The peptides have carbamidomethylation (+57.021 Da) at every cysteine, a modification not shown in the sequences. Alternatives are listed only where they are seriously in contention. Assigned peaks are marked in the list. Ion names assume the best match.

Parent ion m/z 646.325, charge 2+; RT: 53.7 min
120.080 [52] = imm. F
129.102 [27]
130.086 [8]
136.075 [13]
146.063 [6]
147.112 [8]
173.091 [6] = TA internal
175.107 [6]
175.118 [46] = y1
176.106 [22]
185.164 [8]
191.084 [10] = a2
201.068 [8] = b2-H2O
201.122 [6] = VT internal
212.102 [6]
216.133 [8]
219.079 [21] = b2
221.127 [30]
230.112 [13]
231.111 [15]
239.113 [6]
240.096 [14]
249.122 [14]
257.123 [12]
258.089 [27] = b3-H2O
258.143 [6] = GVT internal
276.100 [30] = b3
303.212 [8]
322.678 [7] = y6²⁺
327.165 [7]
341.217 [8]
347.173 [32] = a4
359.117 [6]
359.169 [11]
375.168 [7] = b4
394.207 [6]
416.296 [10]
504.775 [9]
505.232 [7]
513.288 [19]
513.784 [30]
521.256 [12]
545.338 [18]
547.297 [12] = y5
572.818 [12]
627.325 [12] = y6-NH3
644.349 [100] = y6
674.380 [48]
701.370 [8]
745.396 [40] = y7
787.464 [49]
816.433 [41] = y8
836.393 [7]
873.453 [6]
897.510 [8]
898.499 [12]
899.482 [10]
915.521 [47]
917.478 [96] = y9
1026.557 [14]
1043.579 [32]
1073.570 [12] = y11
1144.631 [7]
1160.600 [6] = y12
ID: MSGVTATPPGAFR
P(correct): 0.99
Formula: C56H90N16O17S | Explained intensity: 48% | Bonds covered: 9 of 12 | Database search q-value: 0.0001 | Protein: Proline rich 33 (Prr33, A0A571BD03) | Precursor neutral mass: 1290.635 Da | Order not fixed by the main ion series: P9-F12

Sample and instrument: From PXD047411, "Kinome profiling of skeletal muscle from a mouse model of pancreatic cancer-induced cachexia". Source species: Mus musculus. The sample: strain: C57BL/6J; material: quadriceps muscle; extract: multiplexed kinase inhibitor bead enrichment. Digestion of the proteins employed trypsin. The measurements used Q Exactive HF as the mass spectrometer and HCD for fragmentation.